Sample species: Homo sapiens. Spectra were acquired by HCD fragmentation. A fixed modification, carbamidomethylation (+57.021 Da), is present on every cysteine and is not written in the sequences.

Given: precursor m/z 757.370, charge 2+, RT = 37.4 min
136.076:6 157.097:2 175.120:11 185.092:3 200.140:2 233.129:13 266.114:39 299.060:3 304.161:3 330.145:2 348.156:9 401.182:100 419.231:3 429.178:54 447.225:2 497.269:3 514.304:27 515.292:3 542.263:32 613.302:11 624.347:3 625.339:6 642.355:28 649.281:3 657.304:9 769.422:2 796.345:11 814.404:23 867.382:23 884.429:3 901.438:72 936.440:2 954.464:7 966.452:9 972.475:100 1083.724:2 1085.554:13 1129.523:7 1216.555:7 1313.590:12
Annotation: 175.120 y1, 304.161 y2, 514.304 y4, 642.355 y5, 814.404 y7, 901.438 y8, 972.475 y9, 1085.554 y10, 266.114 b3, 429.178 b4, 542.263 b5, 613.302 b6, 497.269 y4-17, 624.347 y5-18, 625.339 y5-17, 954.464 y9-18, 401.182 a4, 136.076 Imm-Y
Call: (pyro)-QGPYLASGDQPLER [near certain, 99%]
PTMs: cyclisation to pyroglutamate on the N-terminus
Formula: C66H100N18O23
Share of listed intensity explained: 80%
Protein: Voltage-dependent L-type calcium channel subunit beta-1 (CACNB1, Q02641)
Protein's organism: Homo sapiens
Precursor neutral mass: 1512.725 Da